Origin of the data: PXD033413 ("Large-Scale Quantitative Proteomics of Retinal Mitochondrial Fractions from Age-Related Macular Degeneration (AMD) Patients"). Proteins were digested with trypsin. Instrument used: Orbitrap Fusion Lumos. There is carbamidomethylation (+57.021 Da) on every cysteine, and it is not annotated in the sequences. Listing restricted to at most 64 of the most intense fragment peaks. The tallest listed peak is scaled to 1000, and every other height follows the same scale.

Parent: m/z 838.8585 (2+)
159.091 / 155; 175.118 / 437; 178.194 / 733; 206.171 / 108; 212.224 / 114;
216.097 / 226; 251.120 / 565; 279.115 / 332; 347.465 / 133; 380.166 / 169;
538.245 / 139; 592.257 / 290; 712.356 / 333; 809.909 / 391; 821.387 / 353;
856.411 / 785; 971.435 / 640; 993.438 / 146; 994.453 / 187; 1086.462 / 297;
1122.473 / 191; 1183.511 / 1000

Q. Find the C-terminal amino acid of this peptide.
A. Residue: arginine (R).

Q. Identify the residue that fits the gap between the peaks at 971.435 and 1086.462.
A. The peaks are 115.027 apart, matching aspartate (D) with residue mass 115.027.

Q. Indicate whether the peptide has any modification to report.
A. Yes. Reportable: deamidation on N7.

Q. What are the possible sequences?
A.
  MFTNPDN(deam)GSPAMTHR, 99%

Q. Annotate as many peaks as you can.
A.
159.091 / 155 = ?; 175.118 / 437 = y1; 178.194 / 733 = ?; 206.171 / 108 = ?; 212.224 / 114 = ?;
216.097 / 226 = internal TN; 251.120 / 565 = a2; 279.115 / 332 = b2; 347.465 / 133 = ?; 380.166 / 169 = b3;
538.245 / 139 = internal PAMTH; 592.257 / 290 = y11(2+); 712.356 / 333 = y6; 809.909 / 391 = ?; 821.387 / 353 = ?;
856.411 / 785 = y8; 971.435 / 640 = y9; 993.438 / 146 = ?; 994.453 / 187 = ?; 1086.462 / 297 = y10;
1122.473 / 191 = ?; 1183.511 / 1000 = y11

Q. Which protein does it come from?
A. Electrogenic sodium bicarbonate cotransporter 1 (SLC4A4, Q9Y6R1), residues 237 to 251.